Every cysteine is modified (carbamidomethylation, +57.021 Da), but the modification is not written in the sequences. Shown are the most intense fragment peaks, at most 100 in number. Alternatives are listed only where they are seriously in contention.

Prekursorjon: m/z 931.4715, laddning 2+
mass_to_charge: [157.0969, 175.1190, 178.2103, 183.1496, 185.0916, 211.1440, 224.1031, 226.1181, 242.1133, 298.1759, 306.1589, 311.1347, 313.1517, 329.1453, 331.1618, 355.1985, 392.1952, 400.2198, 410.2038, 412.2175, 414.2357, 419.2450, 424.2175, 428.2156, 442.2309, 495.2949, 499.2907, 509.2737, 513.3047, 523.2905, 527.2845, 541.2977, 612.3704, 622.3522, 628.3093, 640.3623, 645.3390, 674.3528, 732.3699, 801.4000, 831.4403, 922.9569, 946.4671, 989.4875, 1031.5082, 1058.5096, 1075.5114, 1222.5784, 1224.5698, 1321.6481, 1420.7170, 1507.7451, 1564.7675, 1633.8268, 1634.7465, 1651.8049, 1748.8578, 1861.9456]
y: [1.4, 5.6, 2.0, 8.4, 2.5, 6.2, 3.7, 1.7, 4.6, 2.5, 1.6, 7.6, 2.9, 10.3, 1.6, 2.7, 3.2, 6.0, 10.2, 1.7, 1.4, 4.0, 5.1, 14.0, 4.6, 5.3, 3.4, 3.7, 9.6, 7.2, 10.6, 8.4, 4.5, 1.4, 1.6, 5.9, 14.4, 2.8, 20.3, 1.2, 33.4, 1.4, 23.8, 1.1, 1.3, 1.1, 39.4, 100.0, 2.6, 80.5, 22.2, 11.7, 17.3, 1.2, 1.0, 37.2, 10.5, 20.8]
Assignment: LPSGSVVFEDVSPEIMR
Confidence in the match: 0.99
Mods: none | Elemental formula: C82H132N20O27S | Calculated mass: 1860.9292 Da | Share of listed intensity explained: 91% | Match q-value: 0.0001
Peak annotations: int PS-CO (157.0969) | y1 (175.1190) | a2 (183.1496) | int PS (185.0916) | b2 (211.1440) | int PSG-H2O (224.1031) | int PSG (242.1133) | b3 (298.1759) | y2 (306.1589) | int PSGS (329.1453) | int SGSV (331.1618) | b4 (355.1985) | a5 (414.2357) | y3 (419.2450) | b5-H2O (424.2175) | int PSGSV (428.2156) | b5 (442.2309) | a6 (513.3047) | b6-H2O (523.2905) | int PSGSVV (527.2845) | b6 (541.2977) | a7 (612.3704) | b7-H2O (622.3522) | y5-NH3 (628.3093) | b7 (640.3623) | y5 (645.3390) | y6 (732.3699) | y7 (831.4403) | prec-NH3++ (922.9569) | y8 (946.4671) | b10 (1031.5082) | y9 (1075.5114) | y10 (1222.5784) | y11 (1321.6481) | y12 (1420.7170) | y13 (1507.7451) | y14 (1564.7675) | y15 (1651.8049) | y16 (1748.8578) | prec (1861.9456)

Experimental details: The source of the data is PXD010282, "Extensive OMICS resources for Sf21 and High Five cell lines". Organisms in this study: Spodoptera frugiperda and Trichoplusia ni. Enzyme used for proteolysis: trypsin. Fragments with a clear isotope pattern were recalculated as singly charged ions.